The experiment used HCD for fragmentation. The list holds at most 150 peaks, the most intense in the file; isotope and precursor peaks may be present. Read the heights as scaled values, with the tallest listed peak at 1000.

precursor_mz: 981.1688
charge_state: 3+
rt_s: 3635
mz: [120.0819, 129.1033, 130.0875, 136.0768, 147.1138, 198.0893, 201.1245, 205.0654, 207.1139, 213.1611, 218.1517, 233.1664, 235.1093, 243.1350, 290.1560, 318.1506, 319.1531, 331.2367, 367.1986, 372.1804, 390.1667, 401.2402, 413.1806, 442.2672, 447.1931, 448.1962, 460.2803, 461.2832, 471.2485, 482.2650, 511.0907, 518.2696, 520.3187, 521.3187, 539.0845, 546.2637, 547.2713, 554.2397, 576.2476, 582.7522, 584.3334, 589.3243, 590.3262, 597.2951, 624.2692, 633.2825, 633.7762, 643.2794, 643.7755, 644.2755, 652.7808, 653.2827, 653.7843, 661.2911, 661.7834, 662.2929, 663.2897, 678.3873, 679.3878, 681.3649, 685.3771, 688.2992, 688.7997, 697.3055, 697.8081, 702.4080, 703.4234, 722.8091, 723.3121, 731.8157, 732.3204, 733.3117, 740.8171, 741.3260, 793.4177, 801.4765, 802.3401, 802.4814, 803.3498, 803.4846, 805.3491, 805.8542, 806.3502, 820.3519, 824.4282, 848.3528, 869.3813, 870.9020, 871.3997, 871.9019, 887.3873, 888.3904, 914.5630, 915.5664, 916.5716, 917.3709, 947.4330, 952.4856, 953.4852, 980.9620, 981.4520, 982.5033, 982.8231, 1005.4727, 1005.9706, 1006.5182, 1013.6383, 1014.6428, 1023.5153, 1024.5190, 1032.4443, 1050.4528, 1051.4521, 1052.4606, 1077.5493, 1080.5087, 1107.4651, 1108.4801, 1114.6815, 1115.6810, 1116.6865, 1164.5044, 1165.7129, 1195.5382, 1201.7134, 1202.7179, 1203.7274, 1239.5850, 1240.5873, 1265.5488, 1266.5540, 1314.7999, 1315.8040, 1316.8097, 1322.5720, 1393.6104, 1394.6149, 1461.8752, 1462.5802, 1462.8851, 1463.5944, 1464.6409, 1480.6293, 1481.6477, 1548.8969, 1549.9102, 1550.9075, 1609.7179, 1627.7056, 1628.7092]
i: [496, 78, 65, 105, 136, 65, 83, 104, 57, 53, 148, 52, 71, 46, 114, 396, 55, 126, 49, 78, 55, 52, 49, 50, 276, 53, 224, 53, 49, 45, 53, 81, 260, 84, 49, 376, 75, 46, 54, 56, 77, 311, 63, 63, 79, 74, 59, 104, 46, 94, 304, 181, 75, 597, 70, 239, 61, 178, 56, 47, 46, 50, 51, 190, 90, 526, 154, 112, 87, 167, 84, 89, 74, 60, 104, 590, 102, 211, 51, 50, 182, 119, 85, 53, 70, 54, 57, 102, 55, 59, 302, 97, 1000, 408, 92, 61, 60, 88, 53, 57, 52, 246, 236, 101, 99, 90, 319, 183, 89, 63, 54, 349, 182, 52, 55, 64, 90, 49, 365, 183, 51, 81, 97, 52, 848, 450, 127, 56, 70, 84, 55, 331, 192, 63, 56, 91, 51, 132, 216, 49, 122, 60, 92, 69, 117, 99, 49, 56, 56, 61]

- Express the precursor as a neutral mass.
  The value is 2940.485 Da, the product of (m/z − 1.00728) and 3.

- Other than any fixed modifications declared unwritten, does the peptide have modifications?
  Yes - oxidation on M1.

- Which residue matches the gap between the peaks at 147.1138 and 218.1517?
  That is a gap of 71.0379, so it matches alanine (A) (residue mass 71.0371).

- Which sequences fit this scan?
    M[Oxidation]GIEVDPEYGGTGASFLSTVLVIEELAK (near certain)

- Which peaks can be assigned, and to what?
  y1 at 147.1138, y2 at 218.1517, y3 at 331.2367, y4 at 460.2803, y5 at 589.3243, y6 at 702.4080, y7 at 801.4765, y7 2+ at 401.2402, y8 at 914.5630, y9 at 1013.6383, y10 at 1114.6815, y11 at 1201.7134, y12 at 1314.7999, y13 at 1461.8752, y14 at 1548.8969, b2 at 205.0654, b3 at 318.1506, b4 at 447.1931, b5 at 546.2637, b6 at 661.2911, b8 at 887.3873, b9 at 1050.4528, b10 at 1107.4651, b11 at 1164.5044, b12 at 1265.5488, b13 at 1322.5720, b14 at 1393.6104, b15 at 1480.6293, b16 at 1627.7056, y1-H2O at 129.1033, y1-NH3 at 130.0875, y2-NH3 at 201.1245, y4-H2O at 442.2672, y6-NH3 at 685.3771, b5-CH4SO at 482.2650, b6-CH4SO at 597.2951, b6-H2O at 643.2794, b8-H2O at 869.3813, b9-H2O at 1032.4443, a3 at 290.1560, a5 at 518.2696, int SF-CO at 207.1139, int VL at 213.1611, int SF at 235.1093, int IE at 243.1350, int IEE at 372.1804, int PEY at 390.1667, int VIEE at 471.2485, immonium F at 120.0819, immonium Y at 136.0768, b3 isotope at 319.1531, b4 isotope at 448.1962, y4 isotope at 461.2832, b5 isotope at 547.2713, y5 isotope at 590.3262, b6 isotope at 662.2929, y7 isotope at 802.4814, y7 2nd isotope at 803.4846, b8 isotope at 888.3904, y8 isotope at 915.5664, y8 2nd isotope at 916.5716, y9 isotope at 1014.6428, b9 isotope at 1051.4521, b9 2nd isotope at 1052.4606, y10 isotope at 1115.6810, y10 2nd isotope at 1116.6865, y11 isotope at 1202.7179, y11 2nd isotope at 1203.7274, b12 isotope at 1266.5540, y12 isotope at 1315.8040, y12 2nd isotope at 1316.8097, b14 isotope at 1394.6149, y13 isotope at 1462.8851, y14 isotope at 1549.9102, y14 2nd isotope at 1550.9075, b16 isotope at 1628.7092

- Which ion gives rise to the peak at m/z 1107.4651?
  m/z 1107.4651: b10, the first 10 residues (MGIEVDPEYG), charge 1+.

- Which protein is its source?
  Short/branched chain specific acyl-CoA dehydrogenase, mitochondrial (ACADSB, P45954), residues 103 to 130.

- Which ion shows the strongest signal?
  It is y8 at m/z 914.5630: the last 8 residues (LVIEELAK), charge 1+.

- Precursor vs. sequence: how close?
  The computed m/z is 981.1632; the error is therefore +5.7 ppm.